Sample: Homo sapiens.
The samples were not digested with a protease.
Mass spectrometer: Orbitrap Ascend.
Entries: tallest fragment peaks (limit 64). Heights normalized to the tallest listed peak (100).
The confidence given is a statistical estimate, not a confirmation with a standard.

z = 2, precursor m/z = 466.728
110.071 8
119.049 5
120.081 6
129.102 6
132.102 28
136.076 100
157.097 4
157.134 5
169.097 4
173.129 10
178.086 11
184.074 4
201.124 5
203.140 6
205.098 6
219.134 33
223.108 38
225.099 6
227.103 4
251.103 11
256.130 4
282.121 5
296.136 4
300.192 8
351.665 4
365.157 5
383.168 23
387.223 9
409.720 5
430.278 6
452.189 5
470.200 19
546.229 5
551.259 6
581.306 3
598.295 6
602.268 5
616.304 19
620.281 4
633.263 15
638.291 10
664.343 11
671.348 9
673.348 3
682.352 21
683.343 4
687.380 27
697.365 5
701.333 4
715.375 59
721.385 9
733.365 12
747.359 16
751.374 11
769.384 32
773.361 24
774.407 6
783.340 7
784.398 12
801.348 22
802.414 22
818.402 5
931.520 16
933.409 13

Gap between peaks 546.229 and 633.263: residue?
Observed difference: 87.034. Matching residue: serine (S). Residue mass: 87.032.

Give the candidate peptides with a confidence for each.
- YSTGHSPAL (prob. 0.99)

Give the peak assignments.
imm H	110.071
y1	132.102
imm Y	136.076
internal PA	169.097
y2	203.140
a2	223.108
internal HS	225.099
b2	251.103
internal SPA	256.130
internal GHS	282.121
internal TGH	296.136
y3	300.192
internal STGH	383.168
y4	387.223
b5	546.229
y6	581.306
b6	633.263
y7-H2O	664.343
y7	682.352
y8-H2O	751.374
y8	769.384
a8	773.361
b8-H2O	783.340
b8	801.348

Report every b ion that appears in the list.
b2, b5, b6 and b8.